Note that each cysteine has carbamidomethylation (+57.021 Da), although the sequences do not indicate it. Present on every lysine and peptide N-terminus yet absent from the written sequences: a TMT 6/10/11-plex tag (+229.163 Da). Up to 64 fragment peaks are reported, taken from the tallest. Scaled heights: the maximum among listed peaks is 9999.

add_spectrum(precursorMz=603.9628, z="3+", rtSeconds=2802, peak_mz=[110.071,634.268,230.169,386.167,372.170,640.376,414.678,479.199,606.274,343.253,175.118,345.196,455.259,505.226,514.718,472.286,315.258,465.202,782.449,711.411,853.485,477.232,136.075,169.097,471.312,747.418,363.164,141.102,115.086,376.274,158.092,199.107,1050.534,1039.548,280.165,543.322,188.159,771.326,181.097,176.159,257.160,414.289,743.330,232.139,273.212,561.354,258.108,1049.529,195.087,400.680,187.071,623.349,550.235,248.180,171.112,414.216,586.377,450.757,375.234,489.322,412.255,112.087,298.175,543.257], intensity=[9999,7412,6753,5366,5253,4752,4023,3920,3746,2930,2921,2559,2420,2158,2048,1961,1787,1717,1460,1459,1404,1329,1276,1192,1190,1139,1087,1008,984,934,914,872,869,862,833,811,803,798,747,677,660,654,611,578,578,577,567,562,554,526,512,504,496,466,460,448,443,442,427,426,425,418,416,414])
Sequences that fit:
* DCEHGEAAAPAPTVR, confident
Modifications: only the fixed ones
Mass error: -0.7 ppm
Bond coverage: 13 of 14
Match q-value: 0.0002
Measured neutral mass: 1808.867 Da
Fragment annotation: 110.07 [immonium H], 112.09 [immonium R-NH3], 141.10 [AP-CO internal], 158.09 [y1-NH3], 169.10 [AP internal], 171.11 [PT-CO internal], 175.12 [y1], 181.10 [PT-H2O internal], 187.07 [GE internal], 195.09 [HG internal], 199.11 [PT internal], 230.17 [whole tag], 257.16 [y2-NH3], 258.11 [GEA internal], 280.17 [PTV-H2O internal], 298.18 [PTV internal], 345.20 [b1], 375.23 [y3], 386.17 [b4++], 414.68 [b5++], 455.26 [y4-NH3], 472.29 [y4], 477.23 [a2], 479.20 [b6++], 505.23 [b2], 514.72 [b7++], 543.32 [y5], 550.24 [b8++], 606.27 [a3], 623.35 [y6-NH3], 634.27 [b3], 640.38 [y6], 711.41 [y7], 743.33 [a4], 771.33 [b4], 782.45 [y8], 853.49 [y9], 1039.55 [y11]

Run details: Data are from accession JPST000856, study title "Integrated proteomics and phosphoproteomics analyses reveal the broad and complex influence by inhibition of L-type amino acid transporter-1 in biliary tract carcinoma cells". Sample source (organism): Homo sapiens. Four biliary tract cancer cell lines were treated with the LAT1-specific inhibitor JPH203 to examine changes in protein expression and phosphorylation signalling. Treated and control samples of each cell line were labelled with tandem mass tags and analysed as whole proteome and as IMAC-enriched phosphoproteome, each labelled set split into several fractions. Sample details: strain: KKU-213; material: biliary tract cancer cells; extract: whole proteome. Digestion enzyme: trypsin. The instrument used was Q Exactive.